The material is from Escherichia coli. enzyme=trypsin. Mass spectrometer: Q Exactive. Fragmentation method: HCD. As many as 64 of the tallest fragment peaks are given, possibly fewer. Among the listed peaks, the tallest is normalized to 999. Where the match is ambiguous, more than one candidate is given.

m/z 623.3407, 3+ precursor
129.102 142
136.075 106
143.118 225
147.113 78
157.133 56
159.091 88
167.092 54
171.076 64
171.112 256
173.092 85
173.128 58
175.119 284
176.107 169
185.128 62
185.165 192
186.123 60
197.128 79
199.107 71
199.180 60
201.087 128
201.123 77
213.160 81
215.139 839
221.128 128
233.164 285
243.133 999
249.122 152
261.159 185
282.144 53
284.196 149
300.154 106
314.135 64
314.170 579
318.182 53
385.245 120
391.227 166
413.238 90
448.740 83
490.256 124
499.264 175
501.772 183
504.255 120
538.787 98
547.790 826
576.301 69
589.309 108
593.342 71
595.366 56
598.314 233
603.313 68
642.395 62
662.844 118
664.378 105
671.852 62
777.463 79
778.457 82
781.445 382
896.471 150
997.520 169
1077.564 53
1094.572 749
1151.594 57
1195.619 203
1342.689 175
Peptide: LEAVIFTPTDWH[+57.0215]LLR
Confidence in the match: 0.70
Alternatives: none close
Identified fragments:
  175.119 y1
  595.366 y4
  781.445 y5
  391.227 y5²⁺
  896.471 y6
  448.740 y6²⁺
  997.520 y7
  499.264 y7²⁺
  1094.572 y8
  547.790 y8²⁺
  1195.619 y9
  598.314 y9²⁺
  1342.689 y10
  671.852 y10²⁺
  243.133 b2
  314.170 b3
  413.238 b4
  490.256 y7-H2O²⁺
  538.787 y8-H2O²⁺
  589.309 y9-H2O²⁺
  662.844 y10-H2O²⁺
  215.139 a2
  385.245 a4
  143.118 internal AV-CO
  171.112 internal AV
  173.092 internal EA-CO
  185.165 internal VI-CO
  199.107 internal TP
  201.087 internal EA
  213.160 internal VI
  221.128 internal FT-CO
  233.164 internal IF-CO
  249.122 internal FT
  261.159 internal IF
  282.144 internal EAV-H2O
  284.196 internal AVI
  300.154 internal EAV
  314.135 internal PTD
  159.091 imm(W)